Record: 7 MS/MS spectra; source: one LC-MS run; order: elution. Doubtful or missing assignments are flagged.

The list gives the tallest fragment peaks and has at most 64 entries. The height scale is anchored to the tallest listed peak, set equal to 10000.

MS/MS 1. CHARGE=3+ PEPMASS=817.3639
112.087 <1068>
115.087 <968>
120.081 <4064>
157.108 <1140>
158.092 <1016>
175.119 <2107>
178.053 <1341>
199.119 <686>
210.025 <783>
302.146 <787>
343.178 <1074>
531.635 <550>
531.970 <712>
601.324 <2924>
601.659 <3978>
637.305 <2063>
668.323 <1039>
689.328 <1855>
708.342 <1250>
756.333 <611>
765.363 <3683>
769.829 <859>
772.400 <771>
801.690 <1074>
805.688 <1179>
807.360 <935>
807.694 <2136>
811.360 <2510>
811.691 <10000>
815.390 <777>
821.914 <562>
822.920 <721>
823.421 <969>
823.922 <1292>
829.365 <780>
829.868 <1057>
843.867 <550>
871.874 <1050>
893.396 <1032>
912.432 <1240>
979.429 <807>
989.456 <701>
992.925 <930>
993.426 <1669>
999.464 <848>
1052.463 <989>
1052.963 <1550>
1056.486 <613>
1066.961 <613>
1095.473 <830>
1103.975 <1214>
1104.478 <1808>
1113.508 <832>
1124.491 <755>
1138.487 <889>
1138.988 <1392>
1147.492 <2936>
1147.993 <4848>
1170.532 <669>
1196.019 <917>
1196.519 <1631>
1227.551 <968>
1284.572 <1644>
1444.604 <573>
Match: RSGGGGGRFSSC[+57.0215]GGGGGSFGAGGGFGSR
Assignment confidence: 99%
Annotated peaks:
ion	m/z
y1	175.119
y7	637.305
y8	708.342
y9	765.363
y10	912.432
y11	999.464
y12	1056.486
y13	1113.508
y14	1170.532
y15	1227.551
y16	1284.572
y17	1444.604
y26^2	1103.975
y27^2	1147.492
b8^2	343.178
b18^2	769.829
b20^2	871.874
b24^2	992.925
b27^2	1138.487
y1-H2O	157.108
y1-NH3	158.092
y3-NH3	302.146
y25-NH3^2	1066.961
y27-NH3^2	1138.988
b8-NH3	668.323
b9-NH3	815.390
b11-NH3	989.456
prec-H2O^3	811.360
prec-NH3^3	811.691
R-NH3 immonium	112.087
F immonium	120.081
b24^2+i	993.426
y26^2+i	1104.478
y27^2+i	1147.993

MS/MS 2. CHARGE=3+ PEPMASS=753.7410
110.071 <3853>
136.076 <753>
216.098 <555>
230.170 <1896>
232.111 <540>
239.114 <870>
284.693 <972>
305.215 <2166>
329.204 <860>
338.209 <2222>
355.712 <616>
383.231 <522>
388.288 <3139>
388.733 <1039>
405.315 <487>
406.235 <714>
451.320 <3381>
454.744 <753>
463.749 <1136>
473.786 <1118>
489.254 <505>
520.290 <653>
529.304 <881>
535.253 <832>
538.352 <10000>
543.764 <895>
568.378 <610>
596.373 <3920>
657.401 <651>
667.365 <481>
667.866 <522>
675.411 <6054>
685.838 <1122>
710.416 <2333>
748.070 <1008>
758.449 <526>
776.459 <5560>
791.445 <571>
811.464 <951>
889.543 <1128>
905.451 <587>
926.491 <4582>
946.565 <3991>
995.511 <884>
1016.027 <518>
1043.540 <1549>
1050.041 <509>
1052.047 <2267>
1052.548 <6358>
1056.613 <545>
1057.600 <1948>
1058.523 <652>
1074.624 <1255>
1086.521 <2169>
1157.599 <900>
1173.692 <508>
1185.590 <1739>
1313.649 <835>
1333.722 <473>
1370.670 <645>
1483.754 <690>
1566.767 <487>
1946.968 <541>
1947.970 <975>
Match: K[+304.2071]YNTDC[+57.0215]VQGLTHSK[+304.2071]
Assignment confidence: 85%
Lower-ranked matches: [+304.2071]-KYNTDC[+57.0215]VQGLTHSK[+304.2071] - 15%
These differ only in where the modification sits.
Annotated peaks (top candidate):
ion	m/z
y1	451.320
y2	538.352
y3	675.411
y3^2	338.209
y4	776.459
y4^2	388.733
y5	889.543
y6	946.565
y6^2	473.786
y7	1074.624
y8	1173.692
y9	1333.722
y9^2	667.365
b2	596.373
b3	710.416
b3^2	355.712
b4	811.464
b4^2	406.235
b5	926.491
b5^2	463.749
b6	1086.521
b6^2	543.764
b7	1185.590
b8	1313.649
b9	1370.670
b9^2	685.838
b10	1483.754
y3-H2O	657.401
y3-H2O^2	329.204
y4-H2O	758.449
y7-H2O	1056.613
y7-NH3	1057.600
y7-NH3^2	529.304
b5-H2O^2	454.744
b6-NH3^2	535.253
a1	405.315
a2	568.378
a6	1058.523
a7	1157.599
prec-NH3^3	748.070
int(NT)	216.098
int(TH)	239.114
H immonium	110.071
Y immonium	136.076
intact tag	305.215
y9^2+i	667.866

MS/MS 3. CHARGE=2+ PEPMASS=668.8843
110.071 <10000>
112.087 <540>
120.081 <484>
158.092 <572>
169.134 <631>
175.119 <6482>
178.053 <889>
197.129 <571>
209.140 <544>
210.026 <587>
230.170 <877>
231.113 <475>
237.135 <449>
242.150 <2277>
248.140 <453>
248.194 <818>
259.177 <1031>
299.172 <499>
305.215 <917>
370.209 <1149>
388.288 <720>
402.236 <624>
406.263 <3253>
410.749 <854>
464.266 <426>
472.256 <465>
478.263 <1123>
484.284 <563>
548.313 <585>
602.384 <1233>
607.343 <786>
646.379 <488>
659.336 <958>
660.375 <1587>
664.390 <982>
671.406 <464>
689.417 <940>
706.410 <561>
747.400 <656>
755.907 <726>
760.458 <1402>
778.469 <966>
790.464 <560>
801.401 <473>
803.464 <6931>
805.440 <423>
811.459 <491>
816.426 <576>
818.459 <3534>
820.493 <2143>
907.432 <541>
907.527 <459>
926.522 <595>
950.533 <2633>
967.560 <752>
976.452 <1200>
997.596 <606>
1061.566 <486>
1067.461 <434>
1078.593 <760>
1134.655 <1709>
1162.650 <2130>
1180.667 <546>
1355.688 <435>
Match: AGLQFPVGRVHR
Assignment confidence: 80%
Annotated peaks:
ion	m/z
y1	175.119
y7	820.493
y7^2	410.749
y8	967.560
y8^2	484.284
y9^2	548.313
b3	242.150
b4	370.209
b9	926.522
b11	1162.650
y1-NH3	158.092
y5-NH3	607.343
y6-NH3	706.410
y7-NH3	803.464
y7-NH3^2	402.236
y8-NH3	950.533
y9-NH3	1078.593
a11	1134.655
prec-NH3^2	660.375
int(PV-CO)	169.134
int(PV)	197.129
int(VH-CO)	209.140
int(VH)	237.135
int(GLQ)	299.172
int(QFPV)	472.256
int(PVGRVH)	646.379
H immonium	110.071
R-NH3 immonium	112.087
F immonium	120.081

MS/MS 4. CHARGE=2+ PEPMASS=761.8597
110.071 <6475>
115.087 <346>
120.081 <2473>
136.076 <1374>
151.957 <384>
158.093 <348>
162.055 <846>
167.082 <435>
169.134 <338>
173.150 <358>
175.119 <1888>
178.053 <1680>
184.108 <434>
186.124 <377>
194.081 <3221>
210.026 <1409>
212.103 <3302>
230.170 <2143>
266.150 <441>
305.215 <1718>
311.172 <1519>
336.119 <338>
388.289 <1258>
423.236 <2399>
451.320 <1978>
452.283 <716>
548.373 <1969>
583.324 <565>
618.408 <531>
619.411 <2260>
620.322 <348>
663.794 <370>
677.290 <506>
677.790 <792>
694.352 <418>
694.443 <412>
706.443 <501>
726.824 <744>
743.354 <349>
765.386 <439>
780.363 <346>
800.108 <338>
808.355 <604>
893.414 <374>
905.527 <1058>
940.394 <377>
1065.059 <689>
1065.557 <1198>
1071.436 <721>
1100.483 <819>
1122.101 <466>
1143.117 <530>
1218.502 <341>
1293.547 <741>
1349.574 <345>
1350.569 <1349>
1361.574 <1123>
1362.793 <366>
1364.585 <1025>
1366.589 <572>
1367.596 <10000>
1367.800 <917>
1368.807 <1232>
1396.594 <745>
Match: [+304.2071]-FMC[+57.0215]QGGDFTR
Assignment confidence: 70%
Annotated peaks:
ion	m/z
y1	175.119
y3	423.236
y7	780.363
y8	940.394
y9	1071.436
b1	452.283
b2	583.324
b3	743.354
b7	1100.483
y1-NH3	158.093
F immonium	120.081
intact tag	305.215

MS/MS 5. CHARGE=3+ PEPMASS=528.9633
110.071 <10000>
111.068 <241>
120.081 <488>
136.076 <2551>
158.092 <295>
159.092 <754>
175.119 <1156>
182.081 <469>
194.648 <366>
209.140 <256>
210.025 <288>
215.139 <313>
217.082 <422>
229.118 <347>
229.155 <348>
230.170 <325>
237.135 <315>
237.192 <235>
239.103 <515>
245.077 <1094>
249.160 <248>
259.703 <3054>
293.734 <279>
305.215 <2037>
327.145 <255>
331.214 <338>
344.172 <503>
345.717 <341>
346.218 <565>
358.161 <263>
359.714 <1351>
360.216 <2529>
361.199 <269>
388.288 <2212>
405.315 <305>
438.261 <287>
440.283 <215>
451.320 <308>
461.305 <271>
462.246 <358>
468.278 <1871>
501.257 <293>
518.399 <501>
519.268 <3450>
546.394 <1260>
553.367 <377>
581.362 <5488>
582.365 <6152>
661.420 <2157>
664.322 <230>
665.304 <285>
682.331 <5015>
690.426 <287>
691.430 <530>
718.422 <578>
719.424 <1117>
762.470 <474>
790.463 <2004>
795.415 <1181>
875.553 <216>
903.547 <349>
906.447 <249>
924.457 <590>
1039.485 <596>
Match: K[+304.2071]LDELYGTWR
Assignment confidence: 98%
Annotated peaks:
ion	m/z
y1	175.119
y2	361.199
y3	462.246
y4	519.268
y5	682.331
y6	795.415
y7	924.457
y8	1039.485
b2	546.394
b3	661.420
b3^2	331.214
b4	790.463
b5	903.547
y1-NH3	158.092
y2-NH3	344.172
y4-H2O	501.257
y5-H2O	664.322
y5-NH3	665.304
y7-H2O	906.447
a1	405.315
a2	518.399
a4	762.470
a5	875.553
int(LDE)	358.161
Y immonium	136.076
W immonium	159.092
intact tag	305.215

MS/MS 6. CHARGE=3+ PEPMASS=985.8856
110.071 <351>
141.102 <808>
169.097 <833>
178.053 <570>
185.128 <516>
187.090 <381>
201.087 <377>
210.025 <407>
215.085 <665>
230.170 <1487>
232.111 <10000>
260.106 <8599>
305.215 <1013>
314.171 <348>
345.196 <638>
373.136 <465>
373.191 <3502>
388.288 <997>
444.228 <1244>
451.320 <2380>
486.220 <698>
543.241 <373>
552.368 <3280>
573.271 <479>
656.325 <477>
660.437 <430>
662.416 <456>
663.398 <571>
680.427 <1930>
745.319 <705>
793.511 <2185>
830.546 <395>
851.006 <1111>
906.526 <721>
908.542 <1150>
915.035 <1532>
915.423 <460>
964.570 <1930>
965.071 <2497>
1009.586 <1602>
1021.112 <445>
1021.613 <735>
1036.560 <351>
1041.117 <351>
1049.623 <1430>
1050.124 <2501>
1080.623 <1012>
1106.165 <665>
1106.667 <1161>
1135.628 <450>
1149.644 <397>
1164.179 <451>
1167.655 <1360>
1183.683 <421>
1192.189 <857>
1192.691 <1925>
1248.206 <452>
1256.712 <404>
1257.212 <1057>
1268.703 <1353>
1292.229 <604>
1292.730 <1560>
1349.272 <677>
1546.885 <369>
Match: C[+57.0215]VIAEGDLGIVQK[+304.2071]TSATDLQTK[+304.2071]
Assignment confidence: 99%
Annotated peaks:
ion	m/z
y1	451.320
y2	552.368
y3	680.427
y4	793.511
y5	908.542
y6	1009.586
y7	1080.623
y8	1167.655
y9	1268.703
y10^2	851.006
y11^2	915.035
y12^2	964.570
y13^2	1021.112
y14^2	1049.623
y15^2	1106.165
y17^2	1192.189
y18^2	1256.712
y19^2	1292.229
b2	260.106
b3	373.191
b4	444.228
b5	573.271
b7	745.319
b9	915.423
y3-H2O	662.416
y3-NH3	663.398
y8-H2O	1149.644
y11-NH3^2	906.526
y14-NH3^2	1041.117
y17-NH3^2	1183.683
y18-NH3^2	1248.206
a2	232.111
a3	345.196
int(IA)	185.128
int(AE)	201.087
int(IAE)	314.171
int(AEGD)	373.136
int(VQK[+304.2071])	660.437
intact tag	305.215
y12^2+i	965.071
y13^2+i	1021.613
y14^2+i	1050.124
y15^2+i	1106.667
y17^2+i	1192.691
y18^2+i	1257.212
y19^2+i	1292.730

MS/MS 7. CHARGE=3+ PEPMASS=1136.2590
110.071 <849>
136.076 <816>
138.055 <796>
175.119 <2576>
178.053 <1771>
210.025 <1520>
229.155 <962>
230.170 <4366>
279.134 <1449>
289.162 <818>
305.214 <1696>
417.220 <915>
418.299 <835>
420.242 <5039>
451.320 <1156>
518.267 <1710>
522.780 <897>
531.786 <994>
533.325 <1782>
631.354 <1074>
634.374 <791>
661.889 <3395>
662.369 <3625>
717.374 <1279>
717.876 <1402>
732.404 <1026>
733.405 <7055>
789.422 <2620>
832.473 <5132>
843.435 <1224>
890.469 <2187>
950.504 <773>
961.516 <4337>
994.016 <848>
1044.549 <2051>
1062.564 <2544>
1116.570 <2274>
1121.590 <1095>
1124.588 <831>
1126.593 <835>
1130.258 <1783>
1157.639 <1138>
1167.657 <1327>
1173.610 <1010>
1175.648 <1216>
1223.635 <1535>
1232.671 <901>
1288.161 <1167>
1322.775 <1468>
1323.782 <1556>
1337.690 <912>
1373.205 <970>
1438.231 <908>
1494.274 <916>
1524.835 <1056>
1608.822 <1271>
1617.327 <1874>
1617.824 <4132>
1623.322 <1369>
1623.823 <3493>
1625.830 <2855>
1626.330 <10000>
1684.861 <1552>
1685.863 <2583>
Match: [+304.2071]-N[+0.9840]LEAVETLGSTSTIC[+57.0215]SDK[+304.2071]TGTLTQNR as its M+1 isotope
Assignment confidence: 90%
Annotated peaks:
ion	m/z
y1	175.119
y2	289.162
y3	417.220
y4	518.267
y5	631.354
y6	732.404
y7	789.422
y8	890.469
y9	1322.775
y9^2	661.889
y11	1524.835
y12	1684.861
b1	420.242
b2	533.325
b3	662.369
b4	733.405
b5	832.473
b6	961.516
b7	1062.564
b8	1175.648
b9	1232.671
b13	1608.822
b20^2	1337.690
b7-H2O	1044.549
b8-H2O	1157.639
a3	634.374
prec-NH3^3	1130.258
intact tag	305.214
y9+i	1323.782
y12+i	1685.863

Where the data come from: The study covers Acyrthosiphon pisum and Mus musculus. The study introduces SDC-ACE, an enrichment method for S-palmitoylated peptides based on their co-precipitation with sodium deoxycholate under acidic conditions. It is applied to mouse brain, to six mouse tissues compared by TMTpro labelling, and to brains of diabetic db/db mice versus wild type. Sample conditions: material: tissue membrane protein fraction (pooled TMT mix of six tissues); tmt channels: kidney, heart, brain, liver, brown adipose tissue, white adipose tissue (2 replicates each), tissue mixture; extract: SDC-ACE enriched de-palmitoylated peptides; method: TMTpro labelling, high pH RP fractionation, Orbitrap Exploris 480, HCD; fraction: high pH fraction 05. Digest: trypsin. The method of fragmentation was HCD.